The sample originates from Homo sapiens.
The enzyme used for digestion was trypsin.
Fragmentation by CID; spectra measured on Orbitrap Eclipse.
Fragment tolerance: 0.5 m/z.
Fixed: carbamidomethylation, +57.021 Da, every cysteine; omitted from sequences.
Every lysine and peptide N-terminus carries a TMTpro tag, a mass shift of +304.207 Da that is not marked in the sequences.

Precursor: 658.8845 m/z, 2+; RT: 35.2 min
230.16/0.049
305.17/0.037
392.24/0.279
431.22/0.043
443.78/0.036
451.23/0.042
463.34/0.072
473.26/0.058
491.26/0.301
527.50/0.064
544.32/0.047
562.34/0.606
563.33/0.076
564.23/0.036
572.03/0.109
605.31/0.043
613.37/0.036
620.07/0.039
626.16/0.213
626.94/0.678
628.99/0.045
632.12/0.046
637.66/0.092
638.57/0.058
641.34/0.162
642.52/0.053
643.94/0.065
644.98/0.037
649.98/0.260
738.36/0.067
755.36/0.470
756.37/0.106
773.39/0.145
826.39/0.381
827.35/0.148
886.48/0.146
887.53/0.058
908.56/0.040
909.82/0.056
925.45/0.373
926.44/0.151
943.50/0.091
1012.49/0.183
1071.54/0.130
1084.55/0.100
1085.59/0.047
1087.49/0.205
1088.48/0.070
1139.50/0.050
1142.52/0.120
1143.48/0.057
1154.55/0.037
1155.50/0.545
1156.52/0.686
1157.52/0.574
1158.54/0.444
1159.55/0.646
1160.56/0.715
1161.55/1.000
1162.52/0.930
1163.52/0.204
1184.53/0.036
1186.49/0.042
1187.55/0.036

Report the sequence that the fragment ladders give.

A neutral mass of 1315.754 Da follows from the precursor at m/z 658.8845 with charge 2+.

The y series goes from the C-terminus, and its starting value is water plus a proton (19.018):
y? 431.22: +412.20 = a gap that this step does not resolve
y? 755.36: +324.14 = a gap that this step does not resolve
y? 826.39: +71.03 = A
y? 925.45: +99.06 = V
Whole peptide (MH+) minus the last y ion: 391.31 = S with the terminal +304.21

b-ion ladder, read starting at the N-terminus, from a single proton (1.007):
b1 392.24: +391.23 = S with the terminal +304.21
b2 491.26: +99.02 = V
b3 562.34: +71.08 = A
b5 773.39: +211.05 = perhaps N + P (order unknown)
b6 886.48: +113.09 = L/I
b7 943.50: +57.02 = G
b8 1071.54: +128.04 = Q
b9 1142.52: +70.98 = A
Going from the last b ion to the whole peptide (MH+ minus water): 156.23 = R

That gives SVA{211.05}LGQAR; these steps do not settle the rest. Mass does not tell L from I, so L stands for either.

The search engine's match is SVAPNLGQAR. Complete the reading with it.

Gap 211.05 -> PN (211.096)
The peptide's calculated mass is 1315.753 Da.

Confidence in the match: 0.99
Peak identities:
431.22  y4
755.36  y7
826.39  y8
925.45  y9
392.24  b1
491.26  b2
562.34  b3
773.39  b5
886.48  b6
943.50  b7
1071.54  b8
1142.52  b9
738.36  y7-NH3
473.26  b2-H2O
641.34  b4-H2O
649.98  precursor-H2O++
563.33  b3 isotope
642.52  b4-H2O isotope
827.35  y8 isotope
887.53  b6 isotope
1143.48  b9 isotope